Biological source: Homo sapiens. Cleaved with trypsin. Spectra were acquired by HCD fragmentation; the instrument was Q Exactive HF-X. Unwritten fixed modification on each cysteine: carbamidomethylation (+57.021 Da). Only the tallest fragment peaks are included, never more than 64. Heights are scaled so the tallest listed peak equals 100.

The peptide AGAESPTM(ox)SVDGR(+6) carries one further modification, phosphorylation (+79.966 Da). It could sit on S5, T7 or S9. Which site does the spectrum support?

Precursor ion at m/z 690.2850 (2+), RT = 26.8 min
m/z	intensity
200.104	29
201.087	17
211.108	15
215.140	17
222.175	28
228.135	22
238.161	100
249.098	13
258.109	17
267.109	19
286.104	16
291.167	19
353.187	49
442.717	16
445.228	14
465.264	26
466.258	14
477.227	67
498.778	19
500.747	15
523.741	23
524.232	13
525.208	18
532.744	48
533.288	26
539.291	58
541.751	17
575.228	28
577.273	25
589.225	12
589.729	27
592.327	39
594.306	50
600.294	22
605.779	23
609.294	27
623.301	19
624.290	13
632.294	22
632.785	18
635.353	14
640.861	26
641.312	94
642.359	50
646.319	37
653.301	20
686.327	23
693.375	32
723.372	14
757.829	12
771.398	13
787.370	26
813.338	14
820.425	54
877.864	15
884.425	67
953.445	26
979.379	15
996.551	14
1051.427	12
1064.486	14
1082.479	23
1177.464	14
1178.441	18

For y8++ at 442.717, y7 at 787.370 and y8 at 884.425, S5 gives a match and placement on T7 gives none. y5 at 539.291, y7 at 787.370 and y8 at 884.425 can be explained by S5 but not by S9. With the modification at S5, the peptide reads AGAES(ph)PTM(ox)SVDGR(+6).

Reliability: 0.99
Fragment matches: 200.104 [b3]; 238.161 [y2]; 258.109 [internal-GAE]; 353.187 [y3]; 442.717 [y8++]; 477.227 [y9-H3PO4++]; 539.291 [y5]; 541.751 [y10-H3PO4++]; 577.273 [y11-H3PO4++]; 605.779 [y12-H3PO4++]; 686.327 [y6]; 723.372 [y7-CH4SO]; 787.370 [y7]; 820.425 [y8-CH4SO]; 884.425 [y8]; 953.445 [y9-H3PO4]; 1051.427 [y9]; 1082.479 [y10-H3PO4]